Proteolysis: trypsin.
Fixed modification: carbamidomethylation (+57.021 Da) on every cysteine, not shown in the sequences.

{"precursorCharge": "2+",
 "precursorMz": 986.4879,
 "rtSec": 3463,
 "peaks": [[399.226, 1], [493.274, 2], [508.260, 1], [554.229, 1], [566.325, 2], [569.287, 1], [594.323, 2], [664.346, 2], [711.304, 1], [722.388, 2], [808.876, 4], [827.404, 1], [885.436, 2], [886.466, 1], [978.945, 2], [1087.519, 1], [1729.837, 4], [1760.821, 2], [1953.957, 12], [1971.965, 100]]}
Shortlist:
1. EILHTQYPYYGVMMVK: good, 90%
Mods: none | Share of listed intensity explained: 85% | Bonds covered: 9 of 15 | Order not shown by the fragments: E1-I2, P8-Y9, G11-V12, M13-K16
Fragment assignments: 493.274 (b4), 508.260 (y4), 566.325 (a5), 594.323 (b5), 664.346 (y6), 722.388 (b6), 808.876 (y13(2+)), 827.404 (y7), 885.436 (b7), 1087.519 (y9), 1729.837 (y14), 1971.965 (p)